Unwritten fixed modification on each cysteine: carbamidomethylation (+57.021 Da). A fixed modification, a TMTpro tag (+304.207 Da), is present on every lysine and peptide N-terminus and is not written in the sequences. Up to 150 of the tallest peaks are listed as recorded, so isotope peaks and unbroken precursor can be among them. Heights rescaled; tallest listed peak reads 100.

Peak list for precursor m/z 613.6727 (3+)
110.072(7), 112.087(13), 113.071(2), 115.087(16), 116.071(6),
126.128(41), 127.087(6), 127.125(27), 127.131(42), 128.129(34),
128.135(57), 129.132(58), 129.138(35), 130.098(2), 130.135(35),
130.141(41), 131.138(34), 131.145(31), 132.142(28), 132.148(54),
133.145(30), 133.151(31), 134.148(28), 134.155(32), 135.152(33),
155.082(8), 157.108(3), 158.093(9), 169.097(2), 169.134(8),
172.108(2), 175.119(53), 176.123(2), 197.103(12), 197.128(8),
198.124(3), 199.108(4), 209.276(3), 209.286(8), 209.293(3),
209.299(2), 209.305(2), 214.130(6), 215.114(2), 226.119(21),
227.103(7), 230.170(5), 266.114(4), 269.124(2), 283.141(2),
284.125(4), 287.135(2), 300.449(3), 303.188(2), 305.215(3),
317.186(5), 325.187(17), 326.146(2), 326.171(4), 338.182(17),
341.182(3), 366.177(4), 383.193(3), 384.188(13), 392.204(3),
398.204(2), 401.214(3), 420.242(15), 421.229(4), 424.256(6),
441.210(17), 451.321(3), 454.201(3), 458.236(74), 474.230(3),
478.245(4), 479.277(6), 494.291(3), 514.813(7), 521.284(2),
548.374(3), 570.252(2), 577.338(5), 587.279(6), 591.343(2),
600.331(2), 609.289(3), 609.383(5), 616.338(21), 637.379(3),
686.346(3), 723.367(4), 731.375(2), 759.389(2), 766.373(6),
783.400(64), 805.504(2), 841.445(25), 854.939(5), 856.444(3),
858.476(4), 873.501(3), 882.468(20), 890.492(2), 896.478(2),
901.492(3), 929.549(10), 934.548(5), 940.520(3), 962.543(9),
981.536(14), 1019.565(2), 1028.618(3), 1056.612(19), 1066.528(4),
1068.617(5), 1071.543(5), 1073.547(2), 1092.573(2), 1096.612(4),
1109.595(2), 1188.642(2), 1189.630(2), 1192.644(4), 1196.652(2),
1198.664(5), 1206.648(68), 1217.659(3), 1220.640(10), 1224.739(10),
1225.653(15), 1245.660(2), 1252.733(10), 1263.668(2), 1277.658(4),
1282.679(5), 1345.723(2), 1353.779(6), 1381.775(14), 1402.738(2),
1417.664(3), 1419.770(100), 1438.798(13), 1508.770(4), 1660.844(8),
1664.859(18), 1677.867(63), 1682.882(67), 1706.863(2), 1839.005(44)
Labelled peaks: y1+ (175.119); y3+ (401.214); y4+ (458.236); y5+ (587.279); y6+ (686.346); y7+ (783.400); y7++ (392.204); y8+ (882.468); y9+ (981.536); y10+ (1109.595); y11+ (1206.648); y13+ (1419.770); b1+ (420.242); b3++ (317.186); b5+ (858.476); b6++ (479.277); b7+ (1056.612); b8++ (577.338); b9+ (1252.733); b10+ (1381.775); b11+ (1438.798); y1-H2O+ (157.108); y1-NH3+ (158.093); y2-NH3+ (287.135); y3-NH3+ (384.188); y4-NH3+ (441.210); y5-NH3+ (570.252); y7-NH3+ (766.373); y10-NH3+ (1092.573); y11-H2O+ (1188.642); y11-NH3+ (1189.630); y12-NH3+ (1345.723); y13-NH3+ (1402.738); b3-NH3+ (616.338); b5-NH3+ (841.445); b5-NH3++ (421.229); b6-NH3+ (940.520); a7+ (1028.618); a9+ (1224.739); a10+ (1353.779); parent+ (1839.005); internal-GP-CO (127.087); internal-GP (155.082); internal-VP-CO (169.134); internal-VP (197.128); internal-PQ-CO (198.124); internal-PE-CO (199.108); internal-GR (214.130); internal-PQ (226.119); internal-PE (227.103); internal-EGP-H2O (266.114); internal-EGP (284.125); internal-PQV (325.187); internal-PVE (326.171); internal-PVEG (383.193); internal-PQVV (424.256); internal-PVEGPE (609.289); immonium R-NH3 (112.087); cleaved tag (305.215); reporter ion (126.128); reporter ion (127.125); reporter ion (127.131); reporter ion (128.129); reporter ion (128.135); reporter ion (129.132); reporter ion (129.138); reporter ion (130.135); reporter ion (130.141); reporter ion (131.138); reporter ion (131.145); reporter ion (132.142); reporter ion (132.148); reporter ion (133.145); reporter ion (133.151); reporter ion (134.148); reporter ion (134.155); reporter ion (135.152); y1+ isotope (176.123)
Ranking:
1. DGRPQVVPVEGPER | 99%
Formula: C73[13C]7H132N22[15N]2O25 | Explained intensity: 77% | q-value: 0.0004 | Protein: Tenascin-X (TNXB, P22105) | Location: 1197-1210 | Order not fixed by the main ion series: G2-R3, P12-E13

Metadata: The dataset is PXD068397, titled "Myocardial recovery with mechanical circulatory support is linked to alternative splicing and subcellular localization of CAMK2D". Taxonomy: Homo sapiens. Peptides were generated by digestion with trypsin. The mass spectrometer was Q Exactive HF-X. Fragments with a clear isotope pattern were recalculated as singly charged ions.